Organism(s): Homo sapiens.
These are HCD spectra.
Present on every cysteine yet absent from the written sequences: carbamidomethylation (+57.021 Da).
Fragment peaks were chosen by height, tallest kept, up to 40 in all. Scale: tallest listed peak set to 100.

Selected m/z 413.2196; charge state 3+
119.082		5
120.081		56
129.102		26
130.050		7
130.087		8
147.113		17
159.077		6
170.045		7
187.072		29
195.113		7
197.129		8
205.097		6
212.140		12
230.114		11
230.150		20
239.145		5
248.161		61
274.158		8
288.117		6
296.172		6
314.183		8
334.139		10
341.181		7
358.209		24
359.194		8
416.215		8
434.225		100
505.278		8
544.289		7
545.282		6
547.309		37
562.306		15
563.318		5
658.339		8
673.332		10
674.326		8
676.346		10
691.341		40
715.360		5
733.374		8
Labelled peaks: 120.081 is immonium F | 129.102 is y(1)-H2O | 130.087 is y(1)-NH3 | 147.113 is y(1) | 159.077 is int. GE-CO | 187.072 is int. GE | 205.097 is int. FG | 212.140 is b(2)-H2O | 230.114 is int. TQ | 230.150 is b(2) | 248.161 is y(2) | 274.158 is y(5)++ | 288.117 is int. GET | 334.139 is int. FGE | 341.181 is b(3)-NH3 | 358.209 is b(3) | 359.194 is y(3)-H2O | 416.215 is y(4)-H2O | 434.225 is y(4) | 505.278 is b(4) | 544.289 is b(5)-H2O | 547.309 is y(5) | 658.339 is y(6)-H2O | 673.332 is b(6)-H2O | 676.346 is y(6) | 691.341 is b(6) | 715.360 is y(7)-H2O | 733.374 is y(7)
Peptide candidates:
1. KTQFGEIGETK	0.99
Chemical formula: C54H88N14O19
Calculated mass: 1236.6350 Da
Precursor mass error: +1.6 ppm
Share of listed intensity explained: 87%
Cleavages seen: 8 of 10
Organism: Homo sapiens
Measured neutral mass: 1236.637 Da